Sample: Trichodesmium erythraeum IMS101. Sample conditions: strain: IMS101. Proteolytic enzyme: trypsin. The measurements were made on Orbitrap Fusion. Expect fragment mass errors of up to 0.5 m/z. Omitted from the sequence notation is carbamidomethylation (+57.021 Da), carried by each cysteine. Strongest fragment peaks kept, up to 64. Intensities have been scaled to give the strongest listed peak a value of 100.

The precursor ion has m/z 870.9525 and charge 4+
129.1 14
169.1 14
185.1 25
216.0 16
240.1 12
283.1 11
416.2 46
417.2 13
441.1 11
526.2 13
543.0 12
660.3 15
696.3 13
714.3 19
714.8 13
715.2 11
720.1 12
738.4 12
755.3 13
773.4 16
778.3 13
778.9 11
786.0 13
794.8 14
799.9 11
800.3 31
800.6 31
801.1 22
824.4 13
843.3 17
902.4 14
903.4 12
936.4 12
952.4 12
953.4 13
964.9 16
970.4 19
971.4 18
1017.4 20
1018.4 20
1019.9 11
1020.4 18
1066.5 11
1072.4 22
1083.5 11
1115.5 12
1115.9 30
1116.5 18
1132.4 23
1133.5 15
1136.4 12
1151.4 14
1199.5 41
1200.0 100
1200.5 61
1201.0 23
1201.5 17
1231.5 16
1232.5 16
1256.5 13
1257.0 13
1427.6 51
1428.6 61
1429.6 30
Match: LVGGSVNQSQLPASSQGSVEKPVVDDELEDLRK (0.99)
Mods: none | Calculated monoisotopic mass: 3479.7744 Da | Backbone bonds with an ion: 17 of 32 | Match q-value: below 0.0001 | Source protein: Phage shock protein A, PspA (Tery_4082, Q10XD3) | Taxon: Trichodesmium erythraeum | Order not shown by the fragments: L1-Q8, S9-Q10, S15-Q16, S18-E20, P22-V23, E29-D30, L31-K33
Assigned peaks: y3+ +LRK = 416.2, y5+ +ED = 660.3, y6+ +L = 773.4, y7+ +E = 902.4, y8+ +D = 1017.4, y9+ +D = 1132.4, y10+ +V = 1231.5, y12++ +PV = 714.3, y13++ +K = 778.3, y16++ +SVE = 936.4, y17++ +G = 964.9, y19++ +SQ = 1072.4, y20++ +S = 1115.9, y21++ +A = 1151.4, y22++ +P = 1200.0, y22+++ = 800.3, y23++ +L = 1256.5, b8+ = 755.3, b10+ +SQ = 970.4, b11+ +L = 1083.5, y1-H2O+ = 129.1, b9-H2O+ = 824.4, b10-NH3+ = 953.4, b23-H2O++ = 1116.5, a2+ = 185.1, b10-H2O+ or y26+++ = 952.4, y12+ or y26++ = 1427.6, y3+ isotope = 417.2, y9+ isotope = 1133.5